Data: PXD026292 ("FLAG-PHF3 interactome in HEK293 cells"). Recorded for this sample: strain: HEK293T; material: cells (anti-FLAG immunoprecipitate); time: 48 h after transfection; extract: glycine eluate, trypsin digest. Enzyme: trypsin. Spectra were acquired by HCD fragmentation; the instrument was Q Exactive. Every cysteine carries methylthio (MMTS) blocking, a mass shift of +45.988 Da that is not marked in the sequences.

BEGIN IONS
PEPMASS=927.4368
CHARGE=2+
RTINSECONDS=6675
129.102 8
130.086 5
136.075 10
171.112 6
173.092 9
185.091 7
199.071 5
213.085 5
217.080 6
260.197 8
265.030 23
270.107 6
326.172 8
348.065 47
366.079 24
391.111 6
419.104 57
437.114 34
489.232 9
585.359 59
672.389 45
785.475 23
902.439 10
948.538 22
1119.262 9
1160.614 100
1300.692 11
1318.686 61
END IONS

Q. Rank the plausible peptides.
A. CDTAVGTPDYISPEVLK (0.99)

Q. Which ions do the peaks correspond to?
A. y(10) (1160.614) | y(12) (1318.686) | y(5) (585.359) | b(4)-18 (419.104) | b(3)-18 (348.065) | y(6) (672.389) | b(4) (437.114) | b(3) (366.079) | y(7) (785.475) | b(2) (265.030) | y(8) (948.538) | Imm-Y (136.075) | PDYI internal (489.232) | TA internal (173.092) | y(1)-18 (129.102) | PEV internal (326.172) | y(2) (260.197) | SP internal (185.091) | AV internal (171.112) | DT internal (217.080) | DT-18 internal (199.071) | PD internal (213.085) | y(1)-17 (130.086)

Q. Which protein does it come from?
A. Rho-associated protein kinase 1 (ROCK1, Q13464), residues 231 to 247; it is shared, with other genes numbering 1.